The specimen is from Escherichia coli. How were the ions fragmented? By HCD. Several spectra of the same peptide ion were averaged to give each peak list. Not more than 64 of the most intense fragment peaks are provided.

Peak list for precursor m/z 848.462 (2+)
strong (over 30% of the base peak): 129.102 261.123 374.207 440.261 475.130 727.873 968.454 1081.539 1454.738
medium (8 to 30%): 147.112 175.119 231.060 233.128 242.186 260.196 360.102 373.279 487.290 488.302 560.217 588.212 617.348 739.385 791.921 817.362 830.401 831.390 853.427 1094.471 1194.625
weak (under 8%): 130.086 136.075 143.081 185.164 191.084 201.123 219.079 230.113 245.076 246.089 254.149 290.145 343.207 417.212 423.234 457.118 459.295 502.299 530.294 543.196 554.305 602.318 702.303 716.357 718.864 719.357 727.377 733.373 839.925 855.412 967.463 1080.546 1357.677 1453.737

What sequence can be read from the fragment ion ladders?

The precursor ion (m/z 848.462, charge 2+) has a neutral mass of 1694.909 Da.

Here is the y series, read from the C-terminus and starting from water plus a proton (19.018):
y1 175.119: +156.101 = R
y3 343.207: +168.088 = possibly A + P (order not shown)
y4 440.261: +97.054 = P
y5 554.305: +114.044 = N
y7 739.385: +185.080 = possibly A + N, or G + Q (order not shown)
y8 853.427: +114.042 = N
y9 968.454: +115.027 = possibly D
y10 1081.539: +113.085 = L/I
y11 1194.625: +113.086 = L/I
y12 1357.677: +163.052 = Y
y13 1454.738: +97.061 = P
From the last y ion up to MH+: 241.18 = possibly K + L/I (order not shown)

b ions: N-terminus first, starting mass one proton (1.007):
b2 242.186: +241.179 = possibly K + L/I (order not shown)
b4 502.299: +260.113 = possibly L/I + M(+15.99), or P + Y (order not shown)

Together the steps give [gap 241.179]PYLL[gap 115.027]N[gap 185.080]NP[gap 168.088]R, with each open stretch written as its mass. Mass does not tell L from I, so L stands for either.

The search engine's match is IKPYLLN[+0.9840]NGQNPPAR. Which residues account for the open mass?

IK accounts for the 241.179 gap (calc. 241.179).
N[+0.9840] accounts for the 115.027 gap (calc. 115.027).
GQ accounts for the 185.080 gap (calc. 185.080).
PA accounts for the 168.088 gap (calc. 168.090).
Its calculated mass is 1694.910 Da, and the precursor gives 1694.909.

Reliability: 0.90
Not ruled out: IKPYLLNN[+0.9840]GQNPPAR (0.05)
Fragment matches, taking the likeliest candidate: 968.454 -> y9 | 374.207 -> int. PYL | 727.873 -> y13²⁺ | 440.261 -> y4 | 1454.738 -> y13 | 1081.539 -> y10 | 739.385 -> y7 | 853.427 -> y8 | 1194.625 -> y11 | 175.119 -> y1 | 242.186 -> b2 | 791.921 -> y14²⁺ | 487.290 -> int. PYLL | 1357.677 -> y12 | 554.305 -> y5 | 343.207 -> y3 | 136.075 -> Y immonium | 719.357 -> y13-NH3²⁺ | 602.318 -> int. PYLLN[+0.9840] | 423.234 -> y4-NH3 | 502.299 -> b4 | 716.357 -> int. PYLLN[+0.9840]N